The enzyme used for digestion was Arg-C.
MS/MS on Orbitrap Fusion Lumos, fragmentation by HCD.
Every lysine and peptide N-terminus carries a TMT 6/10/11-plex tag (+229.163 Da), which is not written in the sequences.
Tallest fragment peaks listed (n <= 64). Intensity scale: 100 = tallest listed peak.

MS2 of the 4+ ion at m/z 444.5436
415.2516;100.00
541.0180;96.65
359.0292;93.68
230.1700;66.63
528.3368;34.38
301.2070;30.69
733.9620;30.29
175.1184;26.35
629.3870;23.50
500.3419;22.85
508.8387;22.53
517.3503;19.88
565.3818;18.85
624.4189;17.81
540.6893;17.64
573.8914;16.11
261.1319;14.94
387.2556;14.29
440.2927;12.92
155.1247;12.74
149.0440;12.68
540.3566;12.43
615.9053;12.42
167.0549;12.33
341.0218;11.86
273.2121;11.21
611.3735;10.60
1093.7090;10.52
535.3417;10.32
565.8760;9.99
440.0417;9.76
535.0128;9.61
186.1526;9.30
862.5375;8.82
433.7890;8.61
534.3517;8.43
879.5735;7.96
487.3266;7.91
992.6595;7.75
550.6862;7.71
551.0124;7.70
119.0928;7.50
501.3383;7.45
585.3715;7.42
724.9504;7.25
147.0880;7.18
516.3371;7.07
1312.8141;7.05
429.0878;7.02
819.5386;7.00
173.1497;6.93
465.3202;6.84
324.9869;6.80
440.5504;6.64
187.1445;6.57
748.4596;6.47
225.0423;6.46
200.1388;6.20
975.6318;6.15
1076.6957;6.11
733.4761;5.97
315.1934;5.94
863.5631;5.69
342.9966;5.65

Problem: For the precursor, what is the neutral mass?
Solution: 1774.145 Da, calculated as (m/z − 1.00728) × 4.

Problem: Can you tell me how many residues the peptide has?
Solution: Residues: 10.

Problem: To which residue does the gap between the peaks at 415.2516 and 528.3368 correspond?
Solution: The gap amounts to 113.0852; the matching residue is leucine or isoleucine (L/I) at residue mass 113.0841.

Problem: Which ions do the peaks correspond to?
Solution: b2 415.2516 | tag ion 230.1700 | b3 528.3368 | b1 301.2070 | y1 175.1184 | b4 629.3870 | a3 500.3419 | y5-NH3^2+ 508.8387 | y5^2+ 517.3503 | y6-NH3^2+ 565.3818 | y7^2+ 624.4189 | y6^2+ 573.8914 | a2 387.2556 | p-H2O^4+ iso1 440.2927 | y7-NH3^2+ 615.9053 | a1 273.2121 | b4-H2O 611.3735 | p-H2O^4+ 440.0417 | b9^3+ 534.3517 | y4-NH3^2+ 465.3202

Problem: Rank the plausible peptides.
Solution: ANITLSGKKR
P(correct): 99%

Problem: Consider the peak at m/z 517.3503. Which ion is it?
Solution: m/z 517.3503: y5^2+, the last 5 residues (SGKKR), charge 2+.

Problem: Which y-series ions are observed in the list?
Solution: y1, y5, y6 and y7.

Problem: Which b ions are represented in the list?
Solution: b1, b2, b3, b4 and b9.

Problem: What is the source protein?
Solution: Uncharacterized protein C11orf98 (C11orf98, E9PRG8, Homo sapiens), residues 60 to 69 (shared; other genes: 1).